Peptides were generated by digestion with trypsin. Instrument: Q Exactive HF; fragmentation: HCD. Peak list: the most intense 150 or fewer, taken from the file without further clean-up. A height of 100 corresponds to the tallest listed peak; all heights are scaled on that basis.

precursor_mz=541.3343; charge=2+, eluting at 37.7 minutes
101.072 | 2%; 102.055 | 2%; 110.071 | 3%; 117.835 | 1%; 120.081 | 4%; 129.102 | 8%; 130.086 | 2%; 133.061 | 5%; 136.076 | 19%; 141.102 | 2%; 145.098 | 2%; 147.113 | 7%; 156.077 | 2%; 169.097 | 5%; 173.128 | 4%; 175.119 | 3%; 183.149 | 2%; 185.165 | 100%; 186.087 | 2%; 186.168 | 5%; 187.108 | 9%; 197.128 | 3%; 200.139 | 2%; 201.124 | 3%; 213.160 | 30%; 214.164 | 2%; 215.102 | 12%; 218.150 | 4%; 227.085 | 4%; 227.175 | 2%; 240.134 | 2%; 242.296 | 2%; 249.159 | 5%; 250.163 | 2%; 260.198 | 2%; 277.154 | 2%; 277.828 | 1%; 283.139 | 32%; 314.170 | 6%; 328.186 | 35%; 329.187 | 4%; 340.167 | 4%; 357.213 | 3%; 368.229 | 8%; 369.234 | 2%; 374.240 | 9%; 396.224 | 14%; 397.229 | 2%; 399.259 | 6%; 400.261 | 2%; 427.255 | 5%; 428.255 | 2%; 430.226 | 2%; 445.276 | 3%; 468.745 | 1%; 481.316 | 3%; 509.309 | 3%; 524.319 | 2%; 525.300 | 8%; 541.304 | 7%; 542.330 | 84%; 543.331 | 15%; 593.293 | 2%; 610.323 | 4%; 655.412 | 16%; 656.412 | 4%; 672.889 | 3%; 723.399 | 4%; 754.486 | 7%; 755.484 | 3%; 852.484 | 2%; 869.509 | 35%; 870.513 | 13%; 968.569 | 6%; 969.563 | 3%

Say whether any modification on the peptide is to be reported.
Modifications to report: none.

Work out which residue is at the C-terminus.
Lysine (K).

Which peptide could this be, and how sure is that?
IVDVIPANIK
Match probability: 99%

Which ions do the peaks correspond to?
147.113: y1; 260.198: y2; 374.240: y3; 445.276: y4; 655.412: y6; 754.486: y7; 869.509: y8; 968.569: y9; 213.160: b2; 328.186: b3; 427.255: b4; 129.102: y1-H2O; 130.086: y1-NH3; 357.213: y3-NH3; 525.300: y5-NH3; 852.484: y8-NH3; 185.165: a2; 399.259: a4; 141.102: int PA-CO; 169.097: int PA; 186.087: int AN; 187.108: int VD-CO; 215.102: int VD; 283.139: int PAN; 314.170: int VDV; 396.224: int IPAN; 186.168: a2 13C; 214.164: b2 13C; 329.187: b3 13C; 397.229: int IPAN 13C; 400.261: a4 13C; 428.255: b4 13C; 656.412: y6 13C; 755.484: y7 13C; 870.513: y8 13C

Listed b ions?
b2, b3 and b4.

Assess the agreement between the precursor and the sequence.
The calculated m/z equals 541.3344; accordingly, the error equals -0.2 ppm.

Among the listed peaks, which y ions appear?
y1, y2, y3, y4, y6, y7, y8 and y9.